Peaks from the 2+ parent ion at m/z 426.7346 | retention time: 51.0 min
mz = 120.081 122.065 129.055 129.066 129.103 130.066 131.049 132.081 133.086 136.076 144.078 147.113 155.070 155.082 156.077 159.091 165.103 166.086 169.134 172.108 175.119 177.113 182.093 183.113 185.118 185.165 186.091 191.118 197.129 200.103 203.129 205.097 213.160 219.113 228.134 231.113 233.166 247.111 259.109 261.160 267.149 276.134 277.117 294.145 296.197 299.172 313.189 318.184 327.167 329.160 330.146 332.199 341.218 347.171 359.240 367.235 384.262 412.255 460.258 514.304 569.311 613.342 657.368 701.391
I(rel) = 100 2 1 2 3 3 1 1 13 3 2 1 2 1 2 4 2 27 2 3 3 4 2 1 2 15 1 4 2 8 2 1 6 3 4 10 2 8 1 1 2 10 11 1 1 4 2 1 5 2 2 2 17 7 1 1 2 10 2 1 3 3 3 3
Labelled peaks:
m/z 120.08: imm F
m/z 166.09: y1
m/z 172.11: internal-QA-CO
m/z 185.17: a2
m/z 191.12: internal-AF-CO
m/z 200.10: internal-QA
m/z 213.16: b2
m/z 219.11: internal-AF
m/z 228.13: internal-VQ
m/z 276.13: y2-H2O
m/z 277.12: y2-NH3
m/z 294.15: y2
m/z 299.17: internal-VQA
m/z 341.22: b3
m/z 347.17: internal-QAF
m/z 384.26: a4
m/z 412.26: b4
Shortlist:
1) LVQAFQF - 95%
Modified residues: none; Calculated monoisotopic mass: 851.4541 Da; Precursor error: +0.6 ppm; Explained intensity: 65%; Bonds covered: 5 of 6; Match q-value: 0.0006; Precursor neutral mass: 851.455 Da; Cleavage: one end was not made by the enzyme

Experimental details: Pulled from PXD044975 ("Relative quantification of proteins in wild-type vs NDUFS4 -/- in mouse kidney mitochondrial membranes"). Sample organism: Mus musculus. Kidney mitochondrial membranes (20 µg) digested with trypsin in 0.5% deoxycholate for 48 h; deoxycholate removed by ethyl acetate extraction; nano C18 reverse-phase LC, 84 min gradient; Q Exactive Plus, HCD top-10 DDA, label-free. Sample conditions: material: kidney mitochondrial membranes; genotype: wild type; health: healthy; time: age 4-5 weeks. For digestion, trypsin was used. The fragments were produced by HCD.